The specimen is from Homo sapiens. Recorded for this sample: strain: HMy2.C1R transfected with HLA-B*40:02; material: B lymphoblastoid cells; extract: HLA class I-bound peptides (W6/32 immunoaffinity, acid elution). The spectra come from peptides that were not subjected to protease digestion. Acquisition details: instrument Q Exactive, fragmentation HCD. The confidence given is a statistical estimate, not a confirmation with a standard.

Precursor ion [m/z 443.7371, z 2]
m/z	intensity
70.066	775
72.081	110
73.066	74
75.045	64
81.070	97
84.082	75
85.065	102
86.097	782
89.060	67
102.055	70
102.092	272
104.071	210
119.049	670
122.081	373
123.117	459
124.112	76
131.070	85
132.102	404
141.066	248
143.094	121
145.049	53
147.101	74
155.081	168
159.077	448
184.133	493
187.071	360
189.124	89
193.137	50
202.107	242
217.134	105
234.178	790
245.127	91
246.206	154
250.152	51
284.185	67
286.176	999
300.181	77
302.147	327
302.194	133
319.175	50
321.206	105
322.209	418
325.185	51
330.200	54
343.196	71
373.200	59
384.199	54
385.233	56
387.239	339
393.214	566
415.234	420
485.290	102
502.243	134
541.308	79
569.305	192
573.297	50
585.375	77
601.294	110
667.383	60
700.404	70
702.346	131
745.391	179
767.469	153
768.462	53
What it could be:
1. GELGPFPGI (tentative, 40%)
2. GEPFGLPGL (doubtful, 20%)
The fragments do not clearly separate these candidates.
Neutral mass: 885.460 Da
Fragment matches for the first candidate: [(286.176, "y3"), (86.097, "immonium L/I"), (70.066, "immonium P"), (159.077, "a2"), (415.234, "y4-18"), (132.102, "y1"), (187.071, "b2"), (302.147, "internal GPF"), (601.294, "b6"), (189.124, "y2"), (102.055, "immonium E"), (700.404, "y7")]